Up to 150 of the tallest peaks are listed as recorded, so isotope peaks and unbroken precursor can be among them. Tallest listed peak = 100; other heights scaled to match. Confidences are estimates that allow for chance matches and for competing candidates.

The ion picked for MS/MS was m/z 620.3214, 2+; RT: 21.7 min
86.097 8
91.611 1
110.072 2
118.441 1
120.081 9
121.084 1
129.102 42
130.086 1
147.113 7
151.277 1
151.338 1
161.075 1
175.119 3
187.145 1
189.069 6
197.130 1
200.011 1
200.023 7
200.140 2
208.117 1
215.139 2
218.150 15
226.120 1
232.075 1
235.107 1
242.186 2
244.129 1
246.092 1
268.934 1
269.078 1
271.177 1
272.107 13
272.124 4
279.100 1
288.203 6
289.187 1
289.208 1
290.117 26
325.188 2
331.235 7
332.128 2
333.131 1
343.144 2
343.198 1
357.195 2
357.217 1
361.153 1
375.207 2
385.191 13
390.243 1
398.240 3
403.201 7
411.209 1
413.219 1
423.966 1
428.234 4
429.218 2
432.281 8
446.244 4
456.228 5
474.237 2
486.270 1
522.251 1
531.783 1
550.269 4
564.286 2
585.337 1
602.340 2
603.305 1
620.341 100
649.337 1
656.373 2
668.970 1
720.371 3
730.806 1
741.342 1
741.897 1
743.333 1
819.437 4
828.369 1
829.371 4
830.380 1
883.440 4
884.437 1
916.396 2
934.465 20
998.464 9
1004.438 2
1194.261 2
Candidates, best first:
1. IKDYAVNM[+15.9949]AAK [0.99]
Elemental formula: C54H90N14O17S | Calculated monoisotopic mass: 1238.6329 Da | Share of listed intensity explained: 31% | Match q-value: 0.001 | Source protein: Protein translocase subunit SecD (secD, A0A0B7H0V4) | Residues: 46-56 | Measured neutral mass: 1238.628 Da
Peak labels:
- imm(L/I), 86.097
- y1-H2O, 129.102
- y1-NH3, 130.086
- y1, 147.113
- y2-H2O, 200.140
- y2, 218.150
- b2, 242.186
- y3-H2O, 271.177
- y3, 289.187
- b3, 357.217
- y5-CH4SO, 486.270
- y5, 550.269
- y6-CH4SO, 585.337
- y6, 649.337
- y7-CH4SO, 656.373
- y7, 720.371
- y8-CH4SO, 819.437
- y8, 883.440
- y8 isotope, 884.437
- y9-CH4SO, 934.465
- y9, 998.464

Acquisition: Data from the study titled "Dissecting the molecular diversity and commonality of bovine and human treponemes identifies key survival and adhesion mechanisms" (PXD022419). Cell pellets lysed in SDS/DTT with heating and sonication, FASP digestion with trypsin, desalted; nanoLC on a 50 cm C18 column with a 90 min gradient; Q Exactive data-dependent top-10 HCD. Conditions of this sample: organism: Treponema phagedenis; material: cell pellet. Digest: trypsin. What were the spectra measured on? Q Exactive.